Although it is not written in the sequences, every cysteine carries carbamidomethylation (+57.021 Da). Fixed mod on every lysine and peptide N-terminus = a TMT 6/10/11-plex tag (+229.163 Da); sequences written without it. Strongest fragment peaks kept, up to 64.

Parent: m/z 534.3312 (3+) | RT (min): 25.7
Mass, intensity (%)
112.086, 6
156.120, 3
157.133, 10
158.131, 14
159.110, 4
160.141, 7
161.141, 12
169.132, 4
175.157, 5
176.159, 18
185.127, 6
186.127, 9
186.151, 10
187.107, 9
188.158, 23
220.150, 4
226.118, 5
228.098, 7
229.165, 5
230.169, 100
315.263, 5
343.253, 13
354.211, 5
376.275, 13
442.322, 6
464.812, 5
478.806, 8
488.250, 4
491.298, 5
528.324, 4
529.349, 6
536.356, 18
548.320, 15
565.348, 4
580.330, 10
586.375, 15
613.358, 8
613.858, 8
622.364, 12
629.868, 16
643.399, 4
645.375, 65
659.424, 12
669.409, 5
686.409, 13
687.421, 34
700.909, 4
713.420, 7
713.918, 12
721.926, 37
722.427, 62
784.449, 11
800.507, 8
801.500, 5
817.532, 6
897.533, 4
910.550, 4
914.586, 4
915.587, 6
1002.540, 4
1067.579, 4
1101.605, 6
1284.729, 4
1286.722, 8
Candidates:
  IVSGTLRPGDK (99%)
PTMs: only the fixed ones; Chemical formula: C65[13C]8H127N17[15N]2O20; Mass error: +0.2 ppm; Explained intensity: 48%; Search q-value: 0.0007; Precursor neutral mass: 1599.972 Da; Order not shown by the fragments: none
Assigned peaks: imm R-NH3 112.086, intact tag 230.169, b1 343.253, y1 376.275, b2 442.322, b7^2 478.806, y2 491.298, parent-H2O^3 528.324, b3 529.349, y3 548.320, y9^2 580.330, b4 586.375, b10^2 613.358, b10^2 iso1 613.858, y10^2 629.868, y4 645.375, a5 659.424, b5-H2O 669.409, b5 687.421, y5-NH3 784.449, b6 800.507, y6-NH3 897.533

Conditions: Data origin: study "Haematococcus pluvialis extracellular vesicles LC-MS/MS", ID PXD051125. Conditions of this sample: organism: Haematococcus pluvialis; material: extracellular vesicles from culture medium; treatment: high light (350 µmol/m2/s) and sodium acetate (45 mM) stress; extract: exosome protein extraction kit, tryptic peptides; method: TMT labelling, HPLC fractionation, LC-MS/MS. The proteins had been digested by trypsin.